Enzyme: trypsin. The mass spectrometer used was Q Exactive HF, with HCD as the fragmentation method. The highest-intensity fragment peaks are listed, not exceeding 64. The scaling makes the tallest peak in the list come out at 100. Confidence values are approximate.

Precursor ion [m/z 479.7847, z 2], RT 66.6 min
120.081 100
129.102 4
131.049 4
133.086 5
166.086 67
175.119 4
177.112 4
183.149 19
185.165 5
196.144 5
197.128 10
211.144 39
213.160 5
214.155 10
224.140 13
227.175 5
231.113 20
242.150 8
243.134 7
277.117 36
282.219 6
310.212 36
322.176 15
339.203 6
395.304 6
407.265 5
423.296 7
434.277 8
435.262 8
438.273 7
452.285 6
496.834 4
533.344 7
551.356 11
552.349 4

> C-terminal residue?
The residue is phenylalanine (F).

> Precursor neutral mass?
From (m/z − 1.00728) × 2 we get 957.555 Da.

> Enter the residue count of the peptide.
A total of 8 residues.

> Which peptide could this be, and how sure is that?
#1 LPQLLLDF (prob. 95%)

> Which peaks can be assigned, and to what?
- 120.081: imm(F)
- 166.086: y1
- 211.144: b2
- 183.149: a2
- 322.176: b3-NH3
- 214.155: int QL-CO
- 435.262: b4-NH3
- 242.150: int QL
- 434.277: b4-H2O
- 339.203: b3
- 452.285: b4
- 227.175: int LL

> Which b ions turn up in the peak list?
b2, b3 and b4.

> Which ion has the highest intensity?
The peak at m/z 120.081 is the ion imm(F), which here means the immonium ion of phenylalanine.